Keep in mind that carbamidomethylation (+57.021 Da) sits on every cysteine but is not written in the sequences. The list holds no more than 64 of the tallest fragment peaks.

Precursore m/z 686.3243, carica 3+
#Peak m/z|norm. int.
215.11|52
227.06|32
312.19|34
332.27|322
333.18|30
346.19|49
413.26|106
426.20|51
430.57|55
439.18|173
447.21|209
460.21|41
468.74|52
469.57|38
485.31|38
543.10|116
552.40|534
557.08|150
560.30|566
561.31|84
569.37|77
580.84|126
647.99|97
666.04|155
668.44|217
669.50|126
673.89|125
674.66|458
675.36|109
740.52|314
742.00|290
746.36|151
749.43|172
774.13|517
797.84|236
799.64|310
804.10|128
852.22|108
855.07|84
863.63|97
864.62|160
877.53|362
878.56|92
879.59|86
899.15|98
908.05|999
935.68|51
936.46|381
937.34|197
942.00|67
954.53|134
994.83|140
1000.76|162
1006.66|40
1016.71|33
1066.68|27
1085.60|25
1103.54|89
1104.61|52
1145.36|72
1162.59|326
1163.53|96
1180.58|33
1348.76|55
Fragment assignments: 215.11 a2; 312.19 b3-H2O; 332.27 y2; 346.19 y5++; 413.26 b7++; 426.20 b4-H2O; 439.18 y6++; 447.21 y3; 468.74 b8-H2O++; 552.40 y8++; 560.30 y4; 561.31 y4 iso1; 673.89 y10++; 740.52 b12-H2O++; 742.00 y11++; 749.43 b12++; 863.63 b14++; 864.62 y13++; 877.53 y6; 878.56 y6 iso1; 899.15 y14-H2O++; 908.05 y14++; 936.46 b8-H2O or b15++; 954.53 b8; 1006.66 y7; 1085.60 y8-H2O; 1103.54 y8; 1104.61 y8 iso1; 1162.59 b10-H2O; 1163.53 b10-H2O iso1; 1180.58 b10; 1348.76 b11-H2O
Likeliest peptide: EISNMK[+8.0142]NEPEWMLDFR[+10.0083]
P(correct): 99%
PTMs: a heavy SILAC label on K6 and a heavy SILAC label on R16 | Monoisotopic mass: 2055.9513 Da | Precursor mass error: -0.1 ppm | Matched intensity: 59% | Bonds covered: 12 of 15 | Measured neutral mass: 2055.951 Da | Residues the ladder does not order: E1-I2, N4-M5, F15-R16

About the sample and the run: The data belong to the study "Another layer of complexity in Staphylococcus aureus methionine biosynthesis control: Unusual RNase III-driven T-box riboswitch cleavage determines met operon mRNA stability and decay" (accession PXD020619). This one is from Staphylococcus aureus subsp. aureus str. Newman. Sample details: strain: Newman; material: cells; medium: chemically defined medium without methionine; treatment: methionine addition after methionine deprivation; dose: 10 mM methionine. The peptides come from proteins digested with trypsin. The fragment scans are low resolution (about ±0.5 m/z).